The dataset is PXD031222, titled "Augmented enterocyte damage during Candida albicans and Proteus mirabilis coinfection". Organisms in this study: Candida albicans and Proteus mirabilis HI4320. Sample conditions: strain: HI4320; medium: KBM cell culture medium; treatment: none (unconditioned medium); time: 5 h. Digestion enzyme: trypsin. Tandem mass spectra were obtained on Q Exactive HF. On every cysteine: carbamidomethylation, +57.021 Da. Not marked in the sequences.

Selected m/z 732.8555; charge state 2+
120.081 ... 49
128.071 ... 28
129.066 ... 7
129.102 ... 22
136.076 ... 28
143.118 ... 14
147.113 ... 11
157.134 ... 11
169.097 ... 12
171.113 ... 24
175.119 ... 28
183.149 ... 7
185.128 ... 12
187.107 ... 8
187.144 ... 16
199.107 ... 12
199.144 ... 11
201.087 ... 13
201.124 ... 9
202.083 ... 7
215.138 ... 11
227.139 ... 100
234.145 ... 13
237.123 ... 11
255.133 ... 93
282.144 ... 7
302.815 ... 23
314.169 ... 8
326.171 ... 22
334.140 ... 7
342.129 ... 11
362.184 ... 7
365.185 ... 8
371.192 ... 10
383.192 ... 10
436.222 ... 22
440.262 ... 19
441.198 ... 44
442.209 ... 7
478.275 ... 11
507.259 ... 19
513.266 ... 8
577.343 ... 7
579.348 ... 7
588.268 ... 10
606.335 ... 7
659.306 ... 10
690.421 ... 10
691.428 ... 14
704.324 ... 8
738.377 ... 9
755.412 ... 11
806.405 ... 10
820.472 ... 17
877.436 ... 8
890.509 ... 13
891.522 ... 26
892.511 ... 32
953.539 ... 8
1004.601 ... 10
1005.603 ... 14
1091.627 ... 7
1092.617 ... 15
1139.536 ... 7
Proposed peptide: (+26.02)-VEADFAAEVAAMSK [90%]
Monoisotopic mass: 1463.6966 Da
Error: -0.1 ppm
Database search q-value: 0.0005
Species: Proteus mirabilis
Fragment ions:
ion	m/z
imm F	120.081
y1-H2O	129.102
internal-VA-CO	143.118
y1	147.113
internal-VA	171.113
internal-EA	201.087
a2	227.139
y2	234.145
b2-H2O	237.123
b2	255.133
b3	326.171
internal-ADF	334.140
y3	365.185
internal-AAEV	371.192
y4	436.222
b4	441.198
y5	507.259
b5	588.268
y6	606.335
b6	659.306
y8	806.405
y9	877.436
y11	1139.536